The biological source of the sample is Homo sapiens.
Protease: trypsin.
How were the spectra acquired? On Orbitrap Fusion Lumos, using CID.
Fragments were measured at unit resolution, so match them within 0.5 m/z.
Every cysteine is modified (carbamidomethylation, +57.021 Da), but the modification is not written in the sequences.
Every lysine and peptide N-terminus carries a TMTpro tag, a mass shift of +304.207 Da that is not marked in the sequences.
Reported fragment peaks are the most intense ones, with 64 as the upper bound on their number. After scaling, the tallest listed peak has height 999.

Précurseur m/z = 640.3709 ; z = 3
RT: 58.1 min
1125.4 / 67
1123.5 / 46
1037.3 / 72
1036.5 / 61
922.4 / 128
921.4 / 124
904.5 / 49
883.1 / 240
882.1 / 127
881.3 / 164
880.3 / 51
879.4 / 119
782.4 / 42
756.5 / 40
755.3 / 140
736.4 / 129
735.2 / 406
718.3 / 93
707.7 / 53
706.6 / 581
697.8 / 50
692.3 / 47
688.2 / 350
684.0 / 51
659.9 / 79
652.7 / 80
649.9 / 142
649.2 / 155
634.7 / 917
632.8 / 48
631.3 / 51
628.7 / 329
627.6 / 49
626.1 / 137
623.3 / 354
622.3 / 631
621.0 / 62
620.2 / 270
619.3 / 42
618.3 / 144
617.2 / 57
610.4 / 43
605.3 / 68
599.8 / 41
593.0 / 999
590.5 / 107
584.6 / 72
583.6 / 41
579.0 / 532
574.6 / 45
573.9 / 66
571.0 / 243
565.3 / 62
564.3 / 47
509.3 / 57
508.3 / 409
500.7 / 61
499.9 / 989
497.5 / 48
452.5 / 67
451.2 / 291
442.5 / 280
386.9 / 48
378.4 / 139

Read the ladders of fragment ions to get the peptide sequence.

The precursor, m/z 640.3709 with charge state 3+, has neutral mass 1918.091 Da.

y series read C-terminus first; origin at water plus a proton (19.018):
y1 451.2: +432.2 = K(+304.21)
y2 508.3: +57.1 = G
y3 622.3: +114.0 = N
y4 735.2: +112.9 = L/I
y5 921.4: +186.2 = W
y6 1036.5: +115.1 = D
Spacing between the final y ion and MH+: 882.6 = an open gap

Series: b; read from: N-terminus; start: a proton (1.007):
b ion 618.3: +617.3 = an open gap
b ion 755.3: +137.0 = H

Between the cleavages of b 755.3 and y 1036.5, by the precursor mass: 128.3 = Q

Result: <617.3>HQDWLNGK, incomplete where a mass is shown. Any L could be I.

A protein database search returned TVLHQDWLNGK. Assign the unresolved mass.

- (tmtpro)-TVL: calculated 617.407, observed 617.3
The peptide's calculated mass is 1918.092 Da.

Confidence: near certain
Assigned peaks: {"378.4": "b4 2+", "442.5": "b5 2+", "451.2": "y1", "499.9": "b6 2+", "508.3": "y2", "509.3": "y2 isotope", "593.0": "b7 2+", "605.3": "y3-NH3", "618.3": "b3", "619.3": "b3 isotope", "622.3": "y3", "649.2": "b8 2+", "706.6": "b9 2+", "718.3": "y4-NH3", "735.2": "y4", "736.4": "y4 isotope", "755.3": "b4", "921.4": "y5", "1036.5": "y6"}